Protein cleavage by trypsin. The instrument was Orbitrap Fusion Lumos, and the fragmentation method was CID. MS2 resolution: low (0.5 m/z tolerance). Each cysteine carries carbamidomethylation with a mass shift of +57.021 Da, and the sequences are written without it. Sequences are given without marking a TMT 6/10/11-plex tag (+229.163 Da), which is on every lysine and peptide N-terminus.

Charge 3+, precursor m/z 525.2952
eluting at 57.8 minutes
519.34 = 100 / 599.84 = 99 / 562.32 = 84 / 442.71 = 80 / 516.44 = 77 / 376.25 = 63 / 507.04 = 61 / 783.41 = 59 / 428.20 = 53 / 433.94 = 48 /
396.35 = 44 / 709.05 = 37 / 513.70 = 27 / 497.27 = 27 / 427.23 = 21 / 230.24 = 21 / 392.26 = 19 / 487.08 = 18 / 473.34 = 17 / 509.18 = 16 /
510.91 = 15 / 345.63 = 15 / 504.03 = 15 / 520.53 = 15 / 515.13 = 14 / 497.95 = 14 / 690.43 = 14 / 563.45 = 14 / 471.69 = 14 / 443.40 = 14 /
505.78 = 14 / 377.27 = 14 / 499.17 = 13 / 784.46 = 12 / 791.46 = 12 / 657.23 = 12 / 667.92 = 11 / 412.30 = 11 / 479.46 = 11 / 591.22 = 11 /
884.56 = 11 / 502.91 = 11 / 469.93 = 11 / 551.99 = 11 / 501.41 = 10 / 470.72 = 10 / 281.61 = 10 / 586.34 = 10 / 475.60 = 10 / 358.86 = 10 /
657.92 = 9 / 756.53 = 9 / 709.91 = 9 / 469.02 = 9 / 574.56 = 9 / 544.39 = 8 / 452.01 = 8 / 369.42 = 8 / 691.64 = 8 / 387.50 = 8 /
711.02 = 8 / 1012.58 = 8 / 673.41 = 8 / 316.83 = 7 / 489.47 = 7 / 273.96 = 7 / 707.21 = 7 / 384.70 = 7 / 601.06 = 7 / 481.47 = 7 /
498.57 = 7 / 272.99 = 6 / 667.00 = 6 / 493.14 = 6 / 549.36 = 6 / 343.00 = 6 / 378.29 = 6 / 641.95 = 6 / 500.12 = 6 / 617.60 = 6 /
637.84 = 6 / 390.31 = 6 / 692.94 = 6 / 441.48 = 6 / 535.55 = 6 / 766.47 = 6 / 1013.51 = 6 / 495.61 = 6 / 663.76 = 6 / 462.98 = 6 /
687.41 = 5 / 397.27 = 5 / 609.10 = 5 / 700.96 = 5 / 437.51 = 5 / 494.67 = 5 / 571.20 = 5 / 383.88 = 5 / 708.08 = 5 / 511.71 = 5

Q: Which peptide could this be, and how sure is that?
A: EGNGPVTQWK
Estimated probability: 98%

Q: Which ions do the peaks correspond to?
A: y1 at 376.25, y1 isotope at 377.27, b6++ at 392.26, y4++ at 396.35, b7-H2O++ at 433.94, b7++ at 442.71, b8-H2O++ at 497.95, b8++ at 507.04, p-H2O+++ at 519.34, y2-H2O at 544.39, y2 at 562.32, y2 isotope at 563.45, b9++ at 599.84, y3-NH3 at 673.41, y3 at 690.43, b6 at 783.41, b6 isotope at 784.46, y4 at 791.46, b7 at 884.56, b8 at 1012.58, b8 isotope at 1013.51

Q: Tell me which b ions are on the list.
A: b6, b7, b8 and b9.

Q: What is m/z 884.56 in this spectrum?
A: The peak at m/z 884.56 is the ion b7, which here means the first 7 residues (EGNGPVT), charge 1+.